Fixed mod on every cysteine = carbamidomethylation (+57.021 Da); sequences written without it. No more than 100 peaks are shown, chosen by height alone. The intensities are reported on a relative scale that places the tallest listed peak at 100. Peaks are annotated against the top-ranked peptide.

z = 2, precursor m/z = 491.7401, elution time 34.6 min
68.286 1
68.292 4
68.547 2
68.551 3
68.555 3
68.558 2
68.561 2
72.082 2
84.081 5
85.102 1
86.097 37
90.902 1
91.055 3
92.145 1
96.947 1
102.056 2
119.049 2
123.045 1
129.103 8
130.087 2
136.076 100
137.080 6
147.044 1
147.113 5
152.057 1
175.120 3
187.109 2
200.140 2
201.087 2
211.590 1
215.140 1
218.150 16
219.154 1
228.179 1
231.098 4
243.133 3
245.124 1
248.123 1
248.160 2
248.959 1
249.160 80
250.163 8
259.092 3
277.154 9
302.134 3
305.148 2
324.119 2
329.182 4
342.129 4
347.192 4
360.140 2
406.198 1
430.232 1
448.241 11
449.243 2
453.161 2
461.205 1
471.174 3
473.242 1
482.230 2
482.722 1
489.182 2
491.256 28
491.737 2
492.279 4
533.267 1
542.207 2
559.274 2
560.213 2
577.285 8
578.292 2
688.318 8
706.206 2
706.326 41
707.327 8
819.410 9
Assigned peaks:
immonium K-NH3	84.081
immonium L/I	86.097
immonium E	102.056
y1-H2O	129.103
y1-NH3	130.087
immonium Y	136.076
immonium Y isotope	137.080
y1	147.113
y2-H2O	200.140
int(EA)	201.087
int(IE-CO)	215.140
y2	218.150
y2 isotope	219.154
int(ET)	231.098
int(IE)	243.133
a2	249.160
a2 isotope	250.163
int(EE)	259.092
b2	277.154
int(TEA)	302.134
y3-H2O	329.182
int(EET-H2O)	342.129
y3	347.192
int(EET)	360.140
b3	406.198
y4-H2O	430.232
y4	448.241
y4 isotope	449.243
int(EETE)	489.182
parent++	491.737
y5-H2O	559.274
y5	577.285
y5 isotope	578.292
y6-H2O	688.318
y6	706.326
y6 isotope	707.327
y7	819.410
Proposed peptide: YIEETEAK, probability 0.99
Mass error: +0.2 ppm | Share of listed intensity explained: 81% | Backbone bonds with an ion: 7 of 7 | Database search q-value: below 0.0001 | From protein: 2,3-bisphosphoglycerate-independent phosphoglycerate mutase (gpmI, P64269) | Residues: 163-170 | Measured neutral mass: 981.466 Da

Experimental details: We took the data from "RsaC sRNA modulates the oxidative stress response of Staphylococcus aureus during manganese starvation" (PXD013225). Material from Staphylococcus aureus was analysed. Sample details: material: cytoplasmic proteins; method: label-free nanoLC-MS/MS. The protein sample was treated with trypsin for digestion.